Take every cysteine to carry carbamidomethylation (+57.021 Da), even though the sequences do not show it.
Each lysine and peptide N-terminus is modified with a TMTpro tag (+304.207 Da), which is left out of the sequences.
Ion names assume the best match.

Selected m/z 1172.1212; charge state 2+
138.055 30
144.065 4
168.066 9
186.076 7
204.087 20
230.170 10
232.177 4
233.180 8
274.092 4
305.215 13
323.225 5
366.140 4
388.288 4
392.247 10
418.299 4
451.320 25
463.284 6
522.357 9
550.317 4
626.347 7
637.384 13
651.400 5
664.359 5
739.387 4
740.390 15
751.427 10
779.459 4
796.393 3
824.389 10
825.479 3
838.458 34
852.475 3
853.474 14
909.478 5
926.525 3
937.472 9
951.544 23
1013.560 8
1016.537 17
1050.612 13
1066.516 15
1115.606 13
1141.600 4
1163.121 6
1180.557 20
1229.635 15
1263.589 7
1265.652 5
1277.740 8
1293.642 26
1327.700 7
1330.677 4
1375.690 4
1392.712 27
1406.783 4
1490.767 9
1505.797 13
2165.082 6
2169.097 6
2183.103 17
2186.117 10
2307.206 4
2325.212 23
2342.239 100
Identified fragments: 305.22 is intact tag, 392.25 is b1, 451.32 is y1, 550.32 is b3, 637.38 is y3, 664.36 is b4, 751.43 is y4, 796.39 is a5, 824.39 is b5, 838.46 is y5, 909.48 is a6, 937.47 is b6, 951.54 is y6, 1050.61 is y7, 1066.52 is b7, 1163.12 is parent-H2O(2+), 1180.56 is b8, 1265.65 is a9, 1277.74 is y9, 1293.64 is b9, 1375.69 is b10-NH3, 1392.71 is b10, 1406.78 is y10, 1505.80 is b11
First choice: SGTNCLENLVISNGEK
Est. probability: 0.90
Other possibilities: none close
Formula: C86[13C]14H169N23[15N]4O34S | Calculated monoisotopic mass: 2342.2397 Da | Precursor error: -5.1 ppm | Bond coverage: 13 of 15 | Precursor neutral mass: 2342.228 Da | Order not shown by the fragments: G2-T3, G14-E15

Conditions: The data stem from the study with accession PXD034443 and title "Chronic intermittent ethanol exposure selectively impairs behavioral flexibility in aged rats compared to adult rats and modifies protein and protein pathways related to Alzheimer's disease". The sample was taken from Rattus norvegicus. Experimental condition: material: hippocampus; time: aged (70 weeks old at start); tmt mix: ethanol gavage and water gavage rats; fraction: 2. Proteolysis: trypsin. For these measurements the instrument was Q Exactive HF.